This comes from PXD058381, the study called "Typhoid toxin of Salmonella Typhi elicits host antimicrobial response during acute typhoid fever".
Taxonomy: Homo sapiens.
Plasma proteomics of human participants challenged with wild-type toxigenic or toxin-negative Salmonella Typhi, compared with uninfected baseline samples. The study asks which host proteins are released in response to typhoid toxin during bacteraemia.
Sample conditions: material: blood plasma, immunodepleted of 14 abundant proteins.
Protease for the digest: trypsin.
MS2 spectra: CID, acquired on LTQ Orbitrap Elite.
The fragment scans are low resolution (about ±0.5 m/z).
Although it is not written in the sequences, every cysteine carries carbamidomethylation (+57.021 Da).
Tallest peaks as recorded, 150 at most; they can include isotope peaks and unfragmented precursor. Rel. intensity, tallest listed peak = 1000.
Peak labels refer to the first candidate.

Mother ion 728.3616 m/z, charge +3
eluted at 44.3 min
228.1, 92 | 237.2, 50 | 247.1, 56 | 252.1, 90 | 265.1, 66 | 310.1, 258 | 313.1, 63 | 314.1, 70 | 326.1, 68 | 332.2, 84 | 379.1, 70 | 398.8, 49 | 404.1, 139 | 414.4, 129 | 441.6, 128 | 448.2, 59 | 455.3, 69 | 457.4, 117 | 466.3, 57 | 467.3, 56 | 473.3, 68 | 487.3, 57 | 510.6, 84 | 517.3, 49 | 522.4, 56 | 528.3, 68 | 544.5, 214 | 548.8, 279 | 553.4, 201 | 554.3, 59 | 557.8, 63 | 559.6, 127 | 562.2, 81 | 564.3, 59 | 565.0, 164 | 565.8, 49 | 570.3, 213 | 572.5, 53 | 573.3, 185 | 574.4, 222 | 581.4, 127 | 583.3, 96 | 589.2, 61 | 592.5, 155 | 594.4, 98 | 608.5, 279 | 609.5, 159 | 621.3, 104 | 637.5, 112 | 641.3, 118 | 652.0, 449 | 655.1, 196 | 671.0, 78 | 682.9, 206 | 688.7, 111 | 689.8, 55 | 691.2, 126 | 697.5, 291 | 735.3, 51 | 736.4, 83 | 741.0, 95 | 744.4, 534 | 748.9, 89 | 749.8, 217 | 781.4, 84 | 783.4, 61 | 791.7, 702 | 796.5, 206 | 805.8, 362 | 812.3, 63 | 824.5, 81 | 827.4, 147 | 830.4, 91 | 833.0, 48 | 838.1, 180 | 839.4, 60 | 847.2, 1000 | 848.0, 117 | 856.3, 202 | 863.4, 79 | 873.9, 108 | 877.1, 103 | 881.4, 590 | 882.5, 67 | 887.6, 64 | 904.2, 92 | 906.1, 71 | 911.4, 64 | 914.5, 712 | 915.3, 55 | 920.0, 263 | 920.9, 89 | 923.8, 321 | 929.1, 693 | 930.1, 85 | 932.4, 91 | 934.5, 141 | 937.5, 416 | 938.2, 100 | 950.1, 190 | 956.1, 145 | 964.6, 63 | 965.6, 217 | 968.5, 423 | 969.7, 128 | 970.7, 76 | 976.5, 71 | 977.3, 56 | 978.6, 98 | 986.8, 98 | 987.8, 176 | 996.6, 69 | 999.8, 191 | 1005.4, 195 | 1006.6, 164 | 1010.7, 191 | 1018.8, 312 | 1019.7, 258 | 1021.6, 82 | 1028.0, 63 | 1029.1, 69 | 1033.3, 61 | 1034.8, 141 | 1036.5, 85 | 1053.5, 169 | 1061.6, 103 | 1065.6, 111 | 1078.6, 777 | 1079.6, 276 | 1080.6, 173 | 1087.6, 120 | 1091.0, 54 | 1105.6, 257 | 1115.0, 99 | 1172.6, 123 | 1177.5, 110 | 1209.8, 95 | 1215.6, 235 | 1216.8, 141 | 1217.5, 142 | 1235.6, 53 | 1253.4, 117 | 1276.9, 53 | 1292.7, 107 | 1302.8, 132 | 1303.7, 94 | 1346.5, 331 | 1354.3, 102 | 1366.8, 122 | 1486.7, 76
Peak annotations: 310.1: y2 +YK, 473.3: y3 +Y, 237.2: y3²⁺, 574.4: y4 +T, 744.4: y6 +GI, 881.4: y7 +H, 968.5: y8 +S, 1105.6: y9 +H, 929.1: y15²⁺, 964.6: y16²⁺ +A, 570.3: b5, 830.4: b7 +PY, 466.3: b8²⁺ +T, 1078.6: b9 +F, 1215.6: b10 +H, 608.5: b10²⁺, 1302.8: b11 +S, 652.0: b11²⁺, 748.9: b13²⁺ +HG, 805.8: b14²⁺ +I, 937.5: b16²⁺ +TY, 1018.8: b17²⁺ +Y, 455.3: y3-H2O, 863.4: y7-H2O, 1235.6: y10-NH3, 812.3: b7-H2O, 914.5: b8-NH3, 228.1: a2, 882.5: y7+i, 915.3: b8-NH3+i, 1079.6: b9+i, 1303.7: b11+i
Likeliest peptide: (+27.99)-NLASRPYTFHSHGITYYK
Chance of being right: 65%
Other contenders: NLAS(+27.99)RPYTFHSHGITYYK (20%); anything else (15%)
The fragments leave the site open.
Protein: Ceruloplasmin (CP, P00450)
Species: Homo sapiens